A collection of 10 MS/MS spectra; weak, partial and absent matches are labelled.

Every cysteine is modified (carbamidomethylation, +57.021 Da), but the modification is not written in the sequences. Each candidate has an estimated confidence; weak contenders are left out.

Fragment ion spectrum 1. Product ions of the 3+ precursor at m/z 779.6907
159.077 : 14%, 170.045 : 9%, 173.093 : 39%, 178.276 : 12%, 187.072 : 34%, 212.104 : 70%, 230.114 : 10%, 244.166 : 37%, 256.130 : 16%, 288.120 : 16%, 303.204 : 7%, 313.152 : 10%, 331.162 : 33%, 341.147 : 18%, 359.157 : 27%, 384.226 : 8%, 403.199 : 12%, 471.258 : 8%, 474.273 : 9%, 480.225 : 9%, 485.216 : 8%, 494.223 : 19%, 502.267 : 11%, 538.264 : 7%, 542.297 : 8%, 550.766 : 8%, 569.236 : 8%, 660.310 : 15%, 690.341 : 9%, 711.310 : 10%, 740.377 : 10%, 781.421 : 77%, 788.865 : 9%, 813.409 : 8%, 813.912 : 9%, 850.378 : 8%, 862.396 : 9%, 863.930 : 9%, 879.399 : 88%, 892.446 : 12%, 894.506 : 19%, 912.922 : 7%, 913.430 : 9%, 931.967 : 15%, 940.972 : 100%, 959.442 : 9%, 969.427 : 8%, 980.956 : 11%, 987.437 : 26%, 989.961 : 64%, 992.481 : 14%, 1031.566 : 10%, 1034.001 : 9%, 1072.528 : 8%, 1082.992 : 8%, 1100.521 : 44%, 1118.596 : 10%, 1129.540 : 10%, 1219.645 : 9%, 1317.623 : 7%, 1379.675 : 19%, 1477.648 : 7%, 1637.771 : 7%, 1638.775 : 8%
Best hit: ATGEPGTFVCTSHLPAAASAS[+79.9663]PK (fairly high); or ATGEPGTFVCTSHLPAAAS[+79.9663]ASPK (very low)
Modifications: phosphorylation on S21 | Theoretical neutral mass: 2336.0508 Da | Explained intensity: 78% | Order not shown by the fragments: A1-T2, P5-G6, T11-S12, P15-A16, S19-S21, P22-K23
Peak annotations (best match):
y2 +PK: 244.166
y5 +SAS[+79.9663]: 569.236
y7 +AA: 711.310
y9 +PA: 879.399
y10 +L: 992.481
y11 +H: 1129.540
y13 +TS: 1317.623
y14 +C: 1477.648
y15(2+) +V: 788.865
y16(2+) +F: 862.396
y17(2+) +T: 912.922
y19(2+) +PG: 989.961
y21(2+) +GE: 1082.992
b2 +AT: 173.093
b3 +G: 230.114
b4 +E: 359.157
y4-H3PO4: 384.226
y5-H3PO4: 471.258
y6-H3PO4: 542.297
y9-H3PO4: 781.421
y10-H3PO4: 894.506
y11-H3PO4: 1031.566
y12-H3PO4: 1118.596
y13-H3PO4: 1219.645
y14-H3PO4: 1379.675
y14-H3PO4(2+): 690.341
y16-H3PO4(2+): 813.409
y17-H3PO4(2+): 863.930
y18-H3PO4(2+): 892.446
y19-H3PO4(2+): 940.972
y19-H2O(2+): 980.956
y21-H3PO4(2+): 1034.001
b3-H2O: 212.104
b4-H2O: 341.147
a4: 331.162
int TG: 159.077
int GE: 187.072
int PGT: 256.130
int TGE: 288.120
int PGTF: 403.199
int PGTFV: 502.267
y16-H3PO4(2+) M+1: 813.912
y17(2+) M+1: 913.430

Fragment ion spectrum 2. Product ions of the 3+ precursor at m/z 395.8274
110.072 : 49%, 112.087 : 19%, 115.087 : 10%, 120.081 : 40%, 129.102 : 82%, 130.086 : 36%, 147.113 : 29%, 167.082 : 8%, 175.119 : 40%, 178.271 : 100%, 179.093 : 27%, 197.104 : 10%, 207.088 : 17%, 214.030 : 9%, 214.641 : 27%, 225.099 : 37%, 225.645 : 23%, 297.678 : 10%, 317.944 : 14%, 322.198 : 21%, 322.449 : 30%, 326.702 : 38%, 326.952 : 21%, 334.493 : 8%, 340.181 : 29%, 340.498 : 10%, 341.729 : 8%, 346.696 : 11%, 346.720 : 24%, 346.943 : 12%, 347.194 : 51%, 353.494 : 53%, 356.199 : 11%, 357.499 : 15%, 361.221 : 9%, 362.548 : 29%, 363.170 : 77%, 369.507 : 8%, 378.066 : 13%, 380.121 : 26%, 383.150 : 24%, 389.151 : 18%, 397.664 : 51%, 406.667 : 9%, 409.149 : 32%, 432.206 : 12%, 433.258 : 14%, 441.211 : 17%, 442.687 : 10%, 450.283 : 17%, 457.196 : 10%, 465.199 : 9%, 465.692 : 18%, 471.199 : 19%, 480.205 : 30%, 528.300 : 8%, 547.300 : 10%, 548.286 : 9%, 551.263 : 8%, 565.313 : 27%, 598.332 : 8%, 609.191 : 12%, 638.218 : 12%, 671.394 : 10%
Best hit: SHS[+79.9663]DNDRFK (fairly high); or S[+79.9663]HSDNDRFK (very low)
Modifications: phosphorylation on S3 | Theoretical neutral mass: 1184.4612 Da | Explained intensity: 44% | Order not shown by the fragments: S1-H2, S3-D4, R7-F8
Peak annotations (best match):
y1 +K: 147.113
y3 +RF: 450.283
y3(2+): 225.645
y4 +D: 565.313
y5(2+) +N: 340.181
b2 +SH: 225.099
y1-H2O: 129.102
y1-NH3: 130.086
y3-NH3: 433.258
y4-H2O: 547.300
y4-NH3: 548.286
y7-H3PO4(2+): 432.206
b2-H2O: 207.088
b4-H3PO4: 409.149
b6-H3PO4: 638.218
b7-H3PO4(2+): 397.664
b8-H3PO4(2+): 471.199
a2: 197.104
precursor-H3PO4(3+): 363.170
imm. H: 110.072
imm. R-NH3: 112.087
imm. F: 120.081

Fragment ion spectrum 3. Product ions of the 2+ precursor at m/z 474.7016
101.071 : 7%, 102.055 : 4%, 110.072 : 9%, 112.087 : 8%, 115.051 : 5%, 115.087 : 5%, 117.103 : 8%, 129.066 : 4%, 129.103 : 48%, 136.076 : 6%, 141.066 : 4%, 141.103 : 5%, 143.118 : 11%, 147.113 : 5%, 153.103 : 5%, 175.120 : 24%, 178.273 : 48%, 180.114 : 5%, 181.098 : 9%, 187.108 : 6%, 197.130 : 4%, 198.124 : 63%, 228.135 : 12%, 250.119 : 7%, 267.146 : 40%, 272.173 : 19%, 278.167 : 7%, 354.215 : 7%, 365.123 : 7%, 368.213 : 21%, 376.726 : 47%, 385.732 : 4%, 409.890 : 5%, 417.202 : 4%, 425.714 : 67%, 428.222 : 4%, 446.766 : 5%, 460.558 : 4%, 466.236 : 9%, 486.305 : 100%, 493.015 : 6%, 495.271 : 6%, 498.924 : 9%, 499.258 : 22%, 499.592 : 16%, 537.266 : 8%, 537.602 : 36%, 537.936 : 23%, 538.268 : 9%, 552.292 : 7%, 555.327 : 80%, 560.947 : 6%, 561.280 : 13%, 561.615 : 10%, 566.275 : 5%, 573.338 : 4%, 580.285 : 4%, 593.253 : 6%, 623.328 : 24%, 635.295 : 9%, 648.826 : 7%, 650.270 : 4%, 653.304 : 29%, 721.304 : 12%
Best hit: KS[+79.9663]S[+79.9663]PLTR (high)
Modifications: phosphorylation on S2 and phosphorylation on S3 | Theoretical neutral mass: 947.3879 Da | Explained intensity: 39% | Order not shown by the fragments: K1-S2, P4-T6
Peak annotations:
y1 +R: 175.120
y4 +PLT: 486.305
y5 +S[+79.9663]: 653.304
y5-H3PO4: 555.327
y5-H2O: 635.295
y5-H3PO4(2+): 278.167
b2-H3PO4: 198.124
b3-H3PO4: 365.123
precursor-H3PO4(2+): 425.714
imm. R-NH3: 112.087

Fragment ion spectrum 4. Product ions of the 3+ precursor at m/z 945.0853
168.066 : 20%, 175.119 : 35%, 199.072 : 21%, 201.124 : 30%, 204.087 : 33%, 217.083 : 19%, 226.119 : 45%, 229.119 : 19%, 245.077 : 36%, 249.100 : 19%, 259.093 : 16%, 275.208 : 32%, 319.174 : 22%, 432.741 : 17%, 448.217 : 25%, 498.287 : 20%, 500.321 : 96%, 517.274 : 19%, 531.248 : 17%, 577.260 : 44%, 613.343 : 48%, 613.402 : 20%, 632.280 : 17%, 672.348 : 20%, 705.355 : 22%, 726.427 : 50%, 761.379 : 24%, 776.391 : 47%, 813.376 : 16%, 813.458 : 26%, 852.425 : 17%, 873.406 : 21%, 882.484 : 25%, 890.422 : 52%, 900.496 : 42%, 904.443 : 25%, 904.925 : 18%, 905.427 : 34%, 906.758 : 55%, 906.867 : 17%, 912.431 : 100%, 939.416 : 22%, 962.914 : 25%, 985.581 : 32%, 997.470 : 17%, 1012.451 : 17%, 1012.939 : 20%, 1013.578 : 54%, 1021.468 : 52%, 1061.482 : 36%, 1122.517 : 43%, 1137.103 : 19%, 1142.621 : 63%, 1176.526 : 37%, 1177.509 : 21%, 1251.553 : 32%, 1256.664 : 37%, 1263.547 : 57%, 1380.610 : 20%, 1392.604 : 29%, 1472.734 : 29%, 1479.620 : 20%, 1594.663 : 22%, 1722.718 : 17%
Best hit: RASQGLLSSIENSESDSS[+79.9663]EAKEEGSR (medium); or RASQGLLSSIENSESDS[+79.9663]SEAKEEGSR (very low)
Peak annotations (best match):
y1 +R: 175.119
y3 +GS: 319.174
y4 +E: 448.217
y5 +E: 577.260
y6 +K: 705.355
y7 +A: 776.391
y8 +E: 905.427
b6: 613.343
b7 +L: 726.427
b8 +S: 813.458
b9 +S: 900.496
b10 +I: 1013.578
b11 +E: 1142.621
b12 +N: 1256.664
b13(2+) +S: 672.348
b14 +E: 1472.734
y10-H3PO4: 1061.482
y10-H3PO4(2+): 531.248
y11-H3PO4: 1176.526
y12-H3PO4: 1263.547
y12-H3PO4(2+): 632.280
y13-H3PO4: 1392.604
y14-H3PO4: 1479.620
y16-H3PO4: 1722.718
b9-H2O: 882.484
b10-H2O(2+): 498.287
a10: 985.581
precursor-H3PO4(3+): 912.431
precursor-NH3(3+): 939.416
int SE-H2O: 199.072
int LS: 201.124
int SE: 217.083
int EE: 259.093
y11-H3PO4 M+1: 1177.509

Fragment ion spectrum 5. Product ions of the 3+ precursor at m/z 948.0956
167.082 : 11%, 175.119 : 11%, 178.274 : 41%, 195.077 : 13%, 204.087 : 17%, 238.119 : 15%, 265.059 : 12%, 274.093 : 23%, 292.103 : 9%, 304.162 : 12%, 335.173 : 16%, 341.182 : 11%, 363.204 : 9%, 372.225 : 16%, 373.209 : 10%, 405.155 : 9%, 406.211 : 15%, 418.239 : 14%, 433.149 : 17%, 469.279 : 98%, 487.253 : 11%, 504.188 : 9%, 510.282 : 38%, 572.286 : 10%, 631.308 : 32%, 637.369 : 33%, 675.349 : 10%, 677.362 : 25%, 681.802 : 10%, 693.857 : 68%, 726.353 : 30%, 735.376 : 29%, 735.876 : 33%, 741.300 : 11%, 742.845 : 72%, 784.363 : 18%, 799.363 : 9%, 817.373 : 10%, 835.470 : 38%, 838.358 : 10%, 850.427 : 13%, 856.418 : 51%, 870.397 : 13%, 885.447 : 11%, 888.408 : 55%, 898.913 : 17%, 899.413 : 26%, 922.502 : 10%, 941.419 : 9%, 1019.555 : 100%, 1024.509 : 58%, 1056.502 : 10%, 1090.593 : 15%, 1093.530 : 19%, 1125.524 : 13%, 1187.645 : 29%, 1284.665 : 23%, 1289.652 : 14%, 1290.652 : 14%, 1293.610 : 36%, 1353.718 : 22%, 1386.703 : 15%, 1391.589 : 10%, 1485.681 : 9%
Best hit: no confident match

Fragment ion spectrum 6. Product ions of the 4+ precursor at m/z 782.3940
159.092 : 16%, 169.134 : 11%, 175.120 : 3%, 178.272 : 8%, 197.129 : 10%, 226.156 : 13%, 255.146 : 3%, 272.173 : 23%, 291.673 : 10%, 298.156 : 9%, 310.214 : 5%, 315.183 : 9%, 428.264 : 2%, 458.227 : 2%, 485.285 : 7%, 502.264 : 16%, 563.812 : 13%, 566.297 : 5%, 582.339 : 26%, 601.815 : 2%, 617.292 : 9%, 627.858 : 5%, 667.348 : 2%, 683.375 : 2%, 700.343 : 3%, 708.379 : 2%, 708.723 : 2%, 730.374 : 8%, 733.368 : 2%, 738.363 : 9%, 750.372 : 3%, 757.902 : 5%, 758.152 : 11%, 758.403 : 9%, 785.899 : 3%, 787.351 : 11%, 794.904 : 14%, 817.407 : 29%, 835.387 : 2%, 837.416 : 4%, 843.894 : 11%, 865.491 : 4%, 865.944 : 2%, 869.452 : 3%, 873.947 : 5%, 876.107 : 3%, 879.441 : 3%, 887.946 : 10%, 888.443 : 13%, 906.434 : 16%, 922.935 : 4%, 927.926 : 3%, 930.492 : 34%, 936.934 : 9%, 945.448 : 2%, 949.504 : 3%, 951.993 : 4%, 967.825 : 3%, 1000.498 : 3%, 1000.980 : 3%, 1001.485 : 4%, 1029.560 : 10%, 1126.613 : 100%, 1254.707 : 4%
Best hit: KPGPSGPSES[+79.9663]PKAASDIWKPVLSIDTEPR (fairly high)
Modifications: phosphorylation on S10 | Theoretical neutral mass: 3125.5434 Da | Explained intensity: 81% | Order not shown by the fragments: G3-E9, S10-K12, A13-D16, T26-E27
Peak annotations:
y1 +R: 175.120
y2 +P: 272.173
y4 +TE: 502.264
y5 +D: 617.292
y6 +I: 730.374
y7 +S: 817.407
y8 +L: 930.492
y9 +V: 1029.560
y10 +P: 1126.613
y10(2+): 563.812
y11 +K: 1254.707
y11(2+): 627.858
y17(2+): 949.504
y28(4+): 750.372
b2 +KP: 226.156
b9: 837.416
b16(2+): 787.351
b17(2+) +I: 843.894
b18(2+) +W: 936.934
b19(2+) +K: 1000.980
y2-NH3: 255.146
b10-H3PO4: 906.434
b12-H3PO4(2+): 566.297
b13-H3PO4(2+): 601.815
b16-H3PO4(2+): 738.363
b17-H3PO4(2+): 794.904
b17-NH3(2+): 835.387
b18-H3PO4(2+): 887.946
b18-H2O(2+): 927.926
b19-H3PO4(2+): 951.993
precursor-H3PO4(4+): 757.902
int PV-CO: 169.134
int PV: 197.129
int PVL: 310.214
int WK: 315.183
int IWK: 428.264
imm. W: 159.092
precursor-H3PO4(4+) M+1: 758.152
precursor-H3PO4(4+) M+2: 758.403
b18-H3PO4(2+) M+1: 888.443
b19(2+) M+1: 1001.485

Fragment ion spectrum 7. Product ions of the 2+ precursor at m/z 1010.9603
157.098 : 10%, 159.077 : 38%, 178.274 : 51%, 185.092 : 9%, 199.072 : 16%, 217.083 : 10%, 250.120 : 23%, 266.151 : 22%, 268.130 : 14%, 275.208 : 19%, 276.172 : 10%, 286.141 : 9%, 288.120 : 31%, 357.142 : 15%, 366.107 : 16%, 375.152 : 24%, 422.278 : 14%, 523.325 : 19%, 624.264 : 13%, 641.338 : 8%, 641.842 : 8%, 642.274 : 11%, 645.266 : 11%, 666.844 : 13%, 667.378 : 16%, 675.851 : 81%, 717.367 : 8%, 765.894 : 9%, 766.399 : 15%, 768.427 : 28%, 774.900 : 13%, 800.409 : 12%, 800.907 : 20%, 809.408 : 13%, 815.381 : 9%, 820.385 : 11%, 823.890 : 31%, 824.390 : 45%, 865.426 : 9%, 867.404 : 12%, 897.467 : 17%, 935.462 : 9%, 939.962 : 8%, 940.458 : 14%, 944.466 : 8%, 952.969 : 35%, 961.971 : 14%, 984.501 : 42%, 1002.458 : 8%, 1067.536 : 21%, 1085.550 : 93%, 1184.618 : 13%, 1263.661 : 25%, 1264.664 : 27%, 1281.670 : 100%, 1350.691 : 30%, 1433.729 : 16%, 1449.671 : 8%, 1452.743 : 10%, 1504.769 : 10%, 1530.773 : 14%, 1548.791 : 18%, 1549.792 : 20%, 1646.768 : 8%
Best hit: SAESPTS[+79.9663]PVTSETGSTFKK (high)
Modifications: phosphorylation on S7 | Theoretical neutral mass: 2019.9038 Da | Explained intensity: 72% | Order not shown by the fragments: S1-A2, P5-S7, G14-S15
Peak annotations:
y2 +KK: 275.208
y3 +F: 422.278
y4 +T: 523.325
y6 +GS: 667.378
y7 +T: 768.427
y8 +E: 897.467
y9 +S: 984.501
y10 +T: 1085.550
y11 +V: 1184.618
y12 +P: 1281.670
y12(2+): 641.338
y15 +PTS[+79.9663]: 1646.768
y15(2+): 823.890
y16(2+) +S: 867.404
b2 +SA: 159.077
b3 +E: 288.120
b4 +S: 375.152
y10-H2O: 1067.536
y12-H2O: 1263.661
y13-H3PO4: 1350.691
y13-H3PO4(2+): 675.851
y15-H3PO4: 1548.791
y15-H3PO4(2+): 774.900
y15-NH3(2+): 815.381
b4-H2O: 357.142
b7-H3PO4: 642.274
precursor-H3PO4(2+): 961.971
int SP-CO: 157.098
int SP: 185.092
int ES-H2O: 199.072
int ES: 217.083
int SPT-H2O: 268.130
int FK: 276.172
int SPT: 286.141
int PTS[+79.9663]: 366.107
y12(2+) M+1: 641.842
y15(2+) M+1: 824.390
y12-H2O M+1: 1264.664
y15-H3PO4 M+1: 1549.792

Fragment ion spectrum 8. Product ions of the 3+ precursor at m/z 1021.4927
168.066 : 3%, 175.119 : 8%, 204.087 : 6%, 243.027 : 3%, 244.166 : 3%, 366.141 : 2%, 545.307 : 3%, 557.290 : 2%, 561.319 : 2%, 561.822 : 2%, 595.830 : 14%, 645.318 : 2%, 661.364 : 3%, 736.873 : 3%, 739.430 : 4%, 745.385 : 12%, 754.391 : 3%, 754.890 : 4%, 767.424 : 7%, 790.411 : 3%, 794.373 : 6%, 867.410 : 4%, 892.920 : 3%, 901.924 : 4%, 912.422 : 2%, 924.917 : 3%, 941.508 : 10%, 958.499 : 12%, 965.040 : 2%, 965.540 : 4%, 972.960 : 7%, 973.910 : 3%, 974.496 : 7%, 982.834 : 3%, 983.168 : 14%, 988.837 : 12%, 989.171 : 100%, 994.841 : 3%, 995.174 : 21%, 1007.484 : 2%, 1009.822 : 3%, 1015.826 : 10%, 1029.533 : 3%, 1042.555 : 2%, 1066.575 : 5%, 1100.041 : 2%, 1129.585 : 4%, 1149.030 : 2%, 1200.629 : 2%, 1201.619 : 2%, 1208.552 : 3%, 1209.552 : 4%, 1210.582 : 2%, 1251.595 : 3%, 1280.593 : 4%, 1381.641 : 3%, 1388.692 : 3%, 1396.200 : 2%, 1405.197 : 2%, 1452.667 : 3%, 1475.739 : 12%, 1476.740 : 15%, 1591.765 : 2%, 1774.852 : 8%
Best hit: RMAPTPIPTRS[+79.9663]PSDSSTASTPVAEQIER (high)
Modifications: phosphorylation on S11 | Theoretical neutral mass: 3061.4540 Da | Explained intensity: 35% | Order not shown by the fragments: R1-T5, P6-I7, P8-T9, P12-D14, S16-T17, P21-V22, A23-E24, Q25-E27
Peak annotations:
y1 +R: 175.119
y4 +QIE: 545.307
y6 +AE: 745.385
y8 +PV: 941.508
y9 +T: 1042.555
y10 +S: 1129.585
y11 +A: 1200.629
y13 +ST: 1388.692
y14 +S: 1475.739
y17 +PSD: 1774.852
b5: 557.290
b7 +PI: 767.424
b9 +PT: 965.540
b10(2+) +R: 561.319
b14(2+): 794.373
b11-H3PO4(2+): 595.830
a7: 739.430
precursor-H3PO4(3+): 988.837
precursor-NH3(3+): 1015.826
b10(2+) M+1: 561.822
y11 M+1: 1201.619
y14 M+1: 1476.740

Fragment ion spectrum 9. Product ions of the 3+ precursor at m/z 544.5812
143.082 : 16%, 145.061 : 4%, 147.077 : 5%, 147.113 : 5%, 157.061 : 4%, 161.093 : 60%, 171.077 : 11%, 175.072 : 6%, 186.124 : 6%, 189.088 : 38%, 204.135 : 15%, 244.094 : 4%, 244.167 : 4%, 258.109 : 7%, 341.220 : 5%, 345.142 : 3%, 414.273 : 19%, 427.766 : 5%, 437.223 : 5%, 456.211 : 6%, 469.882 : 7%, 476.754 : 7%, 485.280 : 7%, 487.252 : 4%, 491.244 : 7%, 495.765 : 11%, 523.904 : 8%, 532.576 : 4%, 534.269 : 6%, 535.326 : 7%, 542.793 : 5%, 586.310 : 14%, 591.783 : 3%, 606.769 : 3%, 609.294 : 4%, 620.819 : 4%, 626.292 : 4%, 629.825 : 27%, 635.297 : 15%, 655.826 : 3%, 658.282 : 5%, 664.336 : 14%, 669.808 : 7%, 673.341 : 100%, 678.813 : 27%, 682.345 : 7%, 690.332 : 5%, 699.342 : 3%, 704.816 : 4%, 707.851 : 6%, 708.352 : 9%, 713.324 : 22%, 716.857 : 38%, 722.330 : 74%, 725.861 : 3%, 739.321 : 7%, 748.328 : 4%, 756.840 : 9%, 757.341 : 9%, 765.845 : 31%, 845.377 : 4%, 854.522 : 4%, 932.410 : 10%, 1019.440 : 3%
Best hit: TSSSSDDSKRS[+79.9663]PLGK (medium); or TSSSSDDS[+79.9663]KRSPLGK (very low)
Peak annotations (best match):
y1 +K: 147.113
y2 +G: 204.135
y4 +PL: 414.273
y8(2+): 476.754
y9(2+) +D: 534.269
y10(2+) +D: 591.783
y11(2+) +S: 635.297
y12(2+) +S: 678.813
y13(2+) +S: 722.330
y14(2+) +S: 765.845
b2 +TS: 189.088
y2-H2O: 186.124
y8-H3PO4: 854.522
y8-H3PO4(2+): 427.766
y9-H3PO4(2+): 485.280
y10-H3PO4(2+): 542.793
y11-H3PO4(2+): 586.310
y11-H2O(2+): 626.292
y12-H3PO4(2+): 629.825
y12-H2O(2+): 669.808
y13-H3PO4(2+): 673.341
y13-H2O(2+): 713.324
y14-H3PO4(2+): 716.857
y14-H2O(2+): 756.840
b2-H2O: 171.077
b3-H2O: 258.109
b4-H2O: 345.142
a2: 161.093
int SS-CO: 147.077
int SS-H2O: 157.061
int SS: 175.072
y14-H2O(2+) M+1: 757.341

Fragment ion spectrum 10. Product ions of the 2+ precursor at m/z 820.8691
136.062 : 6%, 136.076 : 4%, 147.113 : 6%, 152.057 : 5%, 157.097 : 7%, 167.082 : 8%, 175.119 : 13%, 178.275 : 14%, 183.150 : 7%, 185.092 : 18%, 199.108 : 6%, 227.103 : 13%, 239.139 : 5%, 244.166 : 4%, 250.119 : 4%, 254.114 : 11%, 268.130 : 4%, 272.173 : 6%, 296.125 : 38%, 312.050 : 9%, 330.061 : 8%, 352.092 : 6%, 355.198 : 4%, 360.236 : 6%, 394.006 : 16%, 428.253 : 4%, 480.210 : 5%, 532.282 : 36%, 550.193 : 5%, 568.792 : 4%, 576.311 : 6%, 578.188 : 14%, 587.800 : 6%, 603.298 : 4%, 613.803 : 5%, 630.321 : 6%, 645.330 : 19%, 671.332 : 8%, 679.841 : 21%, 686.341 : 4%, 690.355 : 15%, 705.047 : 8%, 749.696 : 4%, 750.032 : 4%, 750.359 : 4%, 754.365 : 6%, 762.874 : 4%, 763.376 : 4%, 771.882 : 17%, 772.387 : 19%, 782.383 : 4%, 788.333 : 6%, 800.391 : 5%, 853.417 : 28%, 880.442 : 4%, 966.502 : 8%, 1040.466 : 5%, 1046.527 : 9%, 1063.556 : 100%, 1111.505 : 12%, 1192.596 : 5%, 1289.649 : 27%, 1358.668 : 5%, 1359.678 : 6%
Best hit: SPS[+79.9663]PEPIYNSEGKR (high)
Modifications: phosphorylation on S3 | Theoretical neutral mass: 1639.7243 Da | Explained intensity: 65% | Order not shown by the fragments: S1-P2, S10-E11, G12-K13
Peak annotations:
y1 +R: 175.119
y3 +GK: 360.236
y5 +SE: 576.311
y6 +N: 690.355
y7 +Y: 853.417
y8 +I: 966.502
y9 +P: 1063.556
y9(2+): 532.282
y10 +E: 1192.596
y11 +P: 1289.649
y11(2+): 645.330
b2 +SP: 185.092
b3 +S[+79.9663]: 352.092
b5 +PE: 578.188
y9-NH3: 1046.527
y10-H2O(2+): 587.800
y12-H3PO4: 1358.668
y12-H3PO4(2+): 679.841
b2-H2O: 167.082
b3-H3PO4: 254.114
b5-H3PO4: 480.210
a2: 157.097
a5: 550.193
precursor-H3PO4(2+): 771.882
int PE-CO: 199.108
int PE: 227.103
imm. Y: 136.076
precursor-H3PO4(2+) M+1: 772.387
y12-H3PO4 M+1: 1359.678

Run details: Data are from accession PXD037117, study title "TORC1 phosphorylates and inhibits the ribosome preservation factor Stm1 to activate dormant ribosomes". The study covers Saccharomyces cerevisiae and Homo sapiens. Measurements were performed with Orbitrap Fusion Lumos as the instrument.